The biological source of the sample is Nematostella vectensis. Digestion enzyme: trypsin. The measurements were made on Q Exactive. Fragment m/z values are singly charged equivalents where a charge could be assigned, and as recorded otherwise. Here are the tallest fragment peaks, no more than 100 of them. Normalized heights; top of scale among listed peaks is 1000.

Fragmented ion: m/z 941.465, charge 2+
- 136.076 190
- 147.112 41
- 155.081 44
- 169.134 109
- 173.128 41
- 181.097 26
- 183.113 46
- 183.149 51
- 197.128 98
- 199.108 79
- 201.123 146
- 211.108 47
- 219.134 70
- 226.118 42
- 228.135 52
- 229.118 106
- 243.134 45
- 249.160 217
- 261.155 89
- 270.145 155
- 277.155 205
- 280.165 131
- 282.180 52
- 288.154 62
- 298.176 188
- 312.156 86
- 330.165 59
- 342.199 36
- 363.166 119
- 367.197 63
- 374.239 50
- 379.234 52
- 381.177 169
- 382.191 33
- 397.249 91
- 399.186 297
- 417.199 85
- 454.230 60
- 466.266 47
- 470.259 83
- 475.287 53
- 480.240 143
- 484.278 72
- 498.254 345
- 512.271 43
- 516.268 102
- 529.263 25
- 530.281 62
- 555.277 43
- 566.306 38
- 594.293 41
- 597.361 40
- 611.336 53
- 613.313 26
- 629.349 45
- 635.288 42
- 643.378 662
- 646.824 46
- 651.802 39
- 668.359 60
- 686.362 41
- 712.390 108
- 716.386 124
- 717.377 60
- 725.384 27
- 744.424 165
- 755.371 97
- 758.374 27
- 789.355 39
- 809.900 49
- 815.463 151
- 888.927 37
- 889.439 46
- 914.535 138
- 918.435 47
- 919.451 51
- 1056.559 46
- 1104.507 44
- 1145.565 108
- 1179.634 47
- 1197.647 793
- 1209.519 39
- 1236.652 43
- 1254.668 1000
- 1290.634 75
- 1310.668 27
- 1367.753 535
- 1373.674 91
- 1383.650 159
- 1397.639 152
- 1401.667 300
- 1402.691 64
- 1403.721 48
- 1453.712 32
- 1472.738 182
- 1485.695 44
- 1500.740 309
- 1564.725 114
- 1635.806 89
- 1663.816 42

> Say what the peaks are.
136.076 is imm(Y), 169.134 is a2+, 197.128 is b2+, 201.123 is y2-H2O+, 219.134 is y2+, 270.145 is internal-TVS-H2O, 280.165 is b3-H2O+, 288.154 is internal-TVS, 298.176 is b3+, 379.234 is b4-H2O+, 397.249 is b4+, 466.266 is b5-H2O+, 484.278 is b5+, 597.361 is b6+, 712.390 is b7+, 1056.559 is b10+, 1373.674 is a13+, 1383.650 is b13-H2O+, 1401.667 is b13+, 1472.738 is a14+, 1485.695 is y13+, 1500.740 is b14+, 1635.806 is a15+, 1663.816 is b15+

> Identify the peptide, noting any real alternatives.
1. VPTVSIDKTDGC(+57.02)QVYLS (0.99)

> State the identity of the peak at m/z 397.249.
That's b4+ at m/z 397.249, in other words the first 4 residues (VPTV), charge 1+.

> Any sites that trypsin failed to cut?
Missed after K8; count 1.